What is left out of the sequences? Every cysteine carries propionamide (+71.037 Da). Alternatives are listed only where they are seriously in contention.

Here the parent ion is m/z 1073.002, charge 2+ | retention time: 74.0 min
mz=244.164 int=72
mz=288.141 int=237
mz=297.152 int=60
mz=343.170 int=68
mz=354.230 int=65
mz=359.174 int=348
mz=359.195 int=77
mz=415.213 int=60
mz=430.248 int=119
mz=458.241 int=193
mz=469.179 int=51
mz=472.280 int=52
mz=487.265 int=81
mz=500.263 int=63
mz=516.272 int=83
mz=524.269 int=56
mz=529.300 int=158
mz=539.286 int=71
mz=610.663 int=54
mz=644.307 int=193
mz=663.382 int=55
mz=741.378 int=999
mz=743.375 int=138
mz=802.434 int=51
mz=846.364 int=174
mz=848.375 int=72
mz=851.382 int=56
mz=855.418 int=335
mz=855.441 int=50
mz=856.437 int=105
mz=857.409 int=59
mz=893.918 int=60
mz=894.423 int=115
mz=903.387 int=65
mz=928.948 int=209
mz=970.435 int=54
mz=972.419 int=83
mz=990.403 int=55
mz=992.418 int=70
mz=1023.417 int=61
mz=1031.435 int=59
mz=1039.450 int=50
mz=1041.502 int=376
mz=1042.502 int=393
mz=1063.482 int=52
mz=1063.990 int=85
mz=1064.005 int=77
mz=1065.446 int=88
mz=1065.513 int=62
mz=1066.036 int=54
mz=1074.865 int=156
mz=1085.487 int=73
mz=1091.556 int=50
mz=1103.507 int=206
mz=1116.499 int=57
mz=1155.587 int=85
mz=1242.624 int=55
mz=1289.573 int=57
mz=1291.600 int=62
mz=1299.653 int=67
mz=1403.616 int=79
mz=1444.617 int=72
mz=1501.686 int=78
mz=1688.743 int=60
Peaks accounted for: 244.164 y2; 359.195 y3; 472.280 y4; 529.300 y5; 741.378 y7; 855.418 y8; 1041.502 y9; 928.948 y18^2; 288.141 b2; 359.174 b3; 458.241 b4; 644.307 b6; 846.364 b8; 903.387 b9; 990.403 b10; 1103.507 b11; 1289.573 b12; 1403.616 b13; 972.419 b10-18; 1085.487 b11-18; 430.248 a4; 1063.482 parent-18^2; 1063.990 parent-17^2; 1042.502 y9 isotope
Candidate peptides: {"CIAVGESDGSIWNPDGIDPK isolated at M+1": "weak, 40%", "CIAVGESDGSIWN[+0.9840]PDGIDPK": "very weak, 25%"}
The extra dalton could be deamidation or an isotope peak.

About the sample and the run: Sample organism: Homo sapiens. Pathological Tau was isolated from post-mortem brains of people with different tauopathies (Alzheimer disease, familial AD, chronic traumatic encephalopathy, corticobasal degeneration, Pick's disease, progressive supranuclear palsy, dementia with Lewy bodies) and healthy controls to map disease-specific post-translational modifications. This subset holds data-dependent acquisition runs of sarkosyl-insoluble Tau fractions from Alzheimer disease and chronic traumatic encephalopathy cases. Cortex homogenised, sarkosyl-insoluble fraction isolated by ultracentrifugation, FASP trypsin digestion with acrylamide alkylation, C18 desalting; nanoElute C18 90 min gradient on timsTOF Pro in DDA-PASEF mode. Experimental condition: material: cerebral cortex; clinical group: Alzheimer disease; extract: sarkosyl-insoluble fraction. enzyme=trypsin. The measurements were made on timsTOF Pro.